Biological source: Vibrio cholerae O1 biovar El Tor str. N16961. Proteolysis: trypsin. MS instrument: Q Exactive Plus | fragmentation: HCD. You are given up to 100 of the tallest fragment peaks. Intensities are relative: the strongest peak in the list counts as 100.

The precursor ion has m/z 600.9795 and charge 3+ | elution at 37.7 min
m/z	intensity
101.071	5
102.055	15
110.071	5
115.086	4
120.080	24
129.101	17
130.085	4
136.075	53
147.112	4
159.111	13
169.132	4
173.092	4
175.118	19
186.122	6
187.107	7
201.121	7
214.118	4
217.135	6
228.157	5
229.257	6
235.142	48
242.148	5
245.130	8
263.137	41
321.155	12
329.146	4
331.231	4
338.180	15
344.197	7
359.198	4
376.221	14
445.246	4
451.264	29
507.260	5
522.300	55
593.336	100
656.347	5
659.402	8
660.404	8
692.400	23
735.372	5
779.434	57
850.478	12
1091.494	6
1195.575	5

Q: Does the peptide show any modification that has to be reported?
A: No, none.

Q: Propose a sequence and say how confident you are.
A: YVLMVEDTASVAALYR - very strong, 99%

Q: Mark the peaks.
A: 175.118 y1, 338.180 y2, 451.264 y3, 522.300 y4, 593.336 y5, 692.400 y6, 779.434 y7, 850.478 y8, 1195.575 y11, 263.137 b2, 376.221 b3, 507.260 b4, 735.372 b6, 321.155 y2-NH3, 245.130 b2-H2O, 1091.494 b10-H2O, 235.142 a2, 159.111 int SV-CO, 173.092 int TA, 187.107 int SV, 242.148 int VAA, 344.197 int VLM, 102.055 imm(E), 136.075 imm(Y)

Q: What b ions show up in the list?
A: b2, b3, b4 and b6.

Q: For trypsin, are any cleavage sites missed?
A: No missed cleavages.

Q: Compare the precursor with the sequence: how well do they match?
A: Error +2.2 ppm vs. calculated m/z 600.9782.

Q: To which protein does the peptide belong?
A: Regulatory protein LuxO (luxO, A0A0H5VZM1), residues 12 to 27.